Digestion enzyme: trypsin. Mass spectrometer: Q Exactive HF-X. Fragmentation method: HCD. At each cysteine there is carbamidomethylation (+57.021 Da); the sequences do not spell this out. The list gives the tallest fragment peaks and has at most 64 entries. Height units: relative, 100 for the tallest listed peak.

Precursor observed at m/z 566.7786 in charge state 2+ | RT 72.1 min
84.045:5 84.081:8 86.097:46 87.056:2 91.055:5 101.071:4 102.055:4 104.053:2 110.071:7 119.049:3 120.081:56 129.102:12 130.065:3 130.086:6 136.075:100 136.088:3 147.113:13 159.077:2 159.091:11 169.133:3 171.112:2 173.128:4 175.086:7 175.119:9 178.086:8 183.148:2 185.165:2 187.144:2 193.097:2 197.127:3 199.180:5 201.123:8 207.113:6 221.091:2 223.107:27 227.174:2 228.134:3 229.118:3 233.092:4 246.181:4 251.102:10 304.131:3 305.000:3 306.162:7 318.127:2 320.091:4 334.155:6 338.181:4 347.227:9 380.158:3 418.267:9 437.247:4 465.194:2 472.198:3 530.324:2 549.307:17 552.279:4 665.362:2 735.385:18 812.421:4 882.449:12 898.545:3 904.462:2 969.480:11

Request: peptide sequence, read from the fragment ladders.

Precursor m/z = 566.7786, charge = 2+, neutral mass = 1131.543 Da.

Start at 19.018 (water plus a proton) and follow the y series from the C-terminus:
y1 147.113: +128.095 = K
y2 246.181: +99.068 = V
y3 347.227: +101.046 = T
y4 418.267: +71.040 = A
y5 549.307: +131.040 = M
y6 735.385: +186.078 = W
y7 882.449: +147.064 = F
y8 969.480: +87.031 = S
Delta mass, final y ion to intact peptide (MH+): 163.07 = Y

The spectrum is assigned to YSFWMATVK, calculated mass 1131.542 Da.

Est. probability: 99%
Matched peaks:
m/z 84.081: Imm-K-NH3
m/z 104.053: Imm-M
m/z 120.081: Imm-F
m/z 129.102: y1-H2O+
m/z 130.086: y1-NH3+
m/z 136.075: Imm-Y
m/z 147.113: y1+
m/z 159.091: Imm-W
m/z 201.123: y4-NH3++
m/z 223.107: a2+
m/z 233.092: b2-H2O+
m/z 246.181: y2+
m/z 251.102: b2+
m/z 304.131: int. MAT
m/z 306.162: int. FW-CO
m/z 318.127: int. WM
m/z 334.155: int. FW
m/z 347.227: y3+
m/z 380.158: b3-H2O+
m/z 418.267: y4+
m/z 465.194: int. FWM
m/z 549.307: y5+
m/z 735.385: y6+
m/z 882.449: y7+
m/z 969.480: y8+